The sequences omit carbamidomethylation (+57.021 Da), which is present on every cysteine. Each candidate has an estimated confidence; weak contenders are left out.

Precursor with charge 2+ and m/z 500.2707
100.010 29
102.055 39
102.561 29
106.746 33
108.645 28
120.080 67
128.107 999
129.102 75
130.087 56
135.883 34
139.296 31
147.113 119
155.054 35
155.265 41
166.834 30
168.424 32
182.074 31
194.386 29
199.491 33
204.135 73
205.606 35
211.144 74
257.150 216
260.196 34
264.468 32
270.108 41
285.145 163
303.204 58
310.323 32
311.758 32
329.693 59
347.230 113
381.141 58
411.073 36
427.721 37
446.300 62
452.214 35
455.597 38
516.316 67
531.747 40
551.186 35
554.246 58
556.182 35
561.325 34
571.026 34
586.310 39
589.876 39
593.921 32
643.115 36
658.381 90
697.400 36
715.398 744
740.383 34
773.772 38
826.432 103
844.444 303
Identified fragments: a(1) 128.107 | y(7) 715.398 | y(8) 844.444 | a(2) 257.150 | b(2) 285.145 | y(1) 147.113 | y(3) 347.230 | y(8)-H2O 826.432 | y(6) 658.381 | y(1)-H2O 129.102 | y(4) 446.300 | y(6)^2 329.693 | b(5) 554.246 | y(1)-NH3 130.087 | int GPD 270.108 | immonium E 102.055 | y(2) 260.196 | y(5) 561.325
Top candidate: [+42.0106]-LEGPDVSLK
Est. probability: 0.99
Molecular formula: C44H74N10O16
Calculated mass: 998.5284 Da
Precursor error: -1.6 ppm
Backbone bonds with an ion: 8 of 8
Protein: Neuroblast differentiation-associated protein AHNAK (AHNAK, Q09666)
Species: Homo sapiens

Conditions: The biological material was derived from Homo sapiens. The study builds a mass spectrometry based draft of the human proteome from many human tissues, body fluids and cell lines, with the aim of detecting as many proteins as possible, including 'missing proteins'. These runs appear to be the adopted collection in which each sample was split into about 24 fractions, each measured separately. enzyme=trypsin. Frag. method: HCD.